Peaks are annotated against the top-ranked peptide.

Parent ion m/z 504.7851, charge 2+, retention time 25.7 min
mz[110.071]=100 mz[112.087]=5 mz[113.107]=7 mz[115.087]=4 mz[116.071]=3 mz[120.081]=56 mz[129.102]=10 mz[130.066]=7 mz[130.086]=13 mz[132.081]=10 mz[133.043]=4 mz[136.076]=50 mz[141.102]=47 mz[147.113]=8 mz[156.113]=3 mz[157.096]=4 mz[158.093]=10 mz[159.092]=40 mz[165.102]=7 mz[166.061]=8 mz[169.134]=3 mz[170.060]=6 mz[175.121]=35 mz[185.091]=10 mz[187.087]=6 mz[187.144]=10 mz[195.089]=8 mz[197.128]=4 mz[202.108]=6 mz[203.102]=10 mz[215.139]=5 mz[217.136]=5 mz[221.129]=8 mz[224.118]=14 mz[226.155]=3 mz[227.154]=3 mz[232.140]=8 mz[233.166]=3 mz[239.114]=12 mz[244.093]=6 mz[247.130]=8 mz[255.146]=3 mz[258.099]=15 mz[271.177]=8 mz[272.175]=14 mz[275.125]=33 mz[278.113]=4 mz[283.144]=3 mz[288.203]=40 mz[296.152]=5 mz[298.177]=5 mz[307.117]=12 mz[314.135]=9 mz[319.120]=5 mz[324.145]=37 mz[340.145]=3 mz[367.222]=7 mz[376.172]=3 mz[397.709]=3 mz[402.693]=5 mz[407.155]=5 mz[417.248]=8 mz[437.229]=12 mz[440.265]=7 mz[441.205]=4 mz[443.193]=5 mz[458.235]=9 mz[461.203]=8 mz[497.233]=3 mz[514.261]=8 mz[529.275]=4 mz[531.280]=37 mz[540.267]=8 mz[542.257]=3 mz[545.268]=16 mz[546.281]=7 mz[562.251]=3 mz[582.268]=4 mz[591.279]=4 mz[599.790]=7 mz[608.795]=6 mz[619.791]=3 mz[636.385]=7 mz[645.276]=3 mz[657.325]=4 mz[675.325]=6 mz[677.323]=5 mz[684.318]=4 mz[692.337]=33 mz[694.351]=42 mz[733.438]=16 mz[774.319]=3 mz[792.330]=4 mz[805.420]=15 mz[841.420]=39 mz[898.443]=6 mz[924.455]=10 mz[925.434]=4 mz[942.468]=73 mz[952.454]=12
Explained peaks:
- imm(R-NH3), 112.087
- imm(F), 120.081
- y(1)-NH3, 158.093
- y(1), 175.121
- y(2)-NH3, 255.146
- y(2), 272.175
- y(7)²⁺, 367.222
- y(4), 440.265
- y(6), 636.385
- y(7), 733.438
Proposed peptides:
#1 FQPPVPAPR 0.90
Mods: none | Formula: C48H73N13O11 | Calculated mass: 1007.5553 Da | Explained intensity: 13% | Backbone bonds with an ion: 5 of 8 | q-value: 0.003 | Protein: Pleckstrin homology-like domain family B member 1 (PHLDB1, Q86UU1) | Measured neutral mass: 1007.556 Da
Looks chimeric with: TTIFSPEGR/2 at m/z 504.26, with b(2) 203.102, y(2) 232.140, y(4) 458.235, y(5) 545.268, y(6) 692.337, y(7) 805.420

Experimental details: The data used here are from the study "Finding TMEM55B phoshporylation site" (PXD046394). Species of origin: Homo sapiens. Conditions of this sample: strain: U2OS; material: cells; genotype: TMEM55B wild type-GFP expression (adenovirus); treatment: sodium arsenite; dose: 300 µM; time: 2 h; extract: GFP pull-down, gel band, chymotrypsin digest. Which instrument and fragmentation? Orbitrap Fusion Lumos and HCD.